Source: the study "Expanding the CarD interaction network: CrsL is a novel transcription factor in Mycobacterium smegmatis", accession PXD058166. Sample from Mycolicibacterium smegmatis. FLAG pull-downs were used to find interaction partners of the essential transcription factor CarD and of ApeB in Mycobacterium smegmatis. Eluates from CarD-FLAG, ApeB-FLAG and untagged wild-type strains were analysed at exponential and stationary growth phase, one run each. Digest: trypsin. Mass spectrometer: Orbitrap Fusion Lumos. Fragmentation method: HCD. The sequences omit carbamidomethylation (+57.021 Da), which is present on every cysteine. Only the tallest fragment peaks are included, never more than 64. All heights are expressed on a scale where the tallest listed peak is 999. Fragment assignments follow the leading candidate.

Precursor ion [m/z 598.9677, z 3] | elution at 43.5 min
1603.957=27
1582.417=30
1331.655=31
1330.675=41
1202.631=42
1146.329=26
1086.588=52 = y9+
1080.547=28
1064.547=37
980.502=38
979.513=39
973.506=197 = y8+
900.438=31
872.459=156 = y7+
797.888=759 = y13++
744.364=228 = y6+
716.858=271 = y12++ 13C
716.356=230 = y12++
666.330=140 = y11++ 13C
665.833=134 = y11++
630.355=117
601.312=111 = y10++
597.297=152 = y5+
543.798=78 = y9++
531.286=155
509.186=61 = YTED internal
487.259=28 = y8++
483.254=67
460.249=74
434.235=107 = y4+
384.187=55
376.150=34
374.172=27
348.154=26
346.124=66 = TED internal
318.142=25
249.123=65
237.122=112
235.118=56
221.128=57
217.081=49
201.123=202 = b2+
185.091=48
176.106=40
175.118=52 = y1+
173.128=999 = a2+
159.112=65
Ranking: {"SIYTEDLTKFYGTTR": "very strong, 99%"}
Modifications: none
Molecular formula: C81H123N19O27
Monoisotopic mass: 1793.8836 Da
Error: -1.3 ppm
Cleavages seen: 11 of 14
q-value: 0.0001
Precursor neutral mass: 1793.881 Da
Stretches of unproven order: S1-I2, G12-T14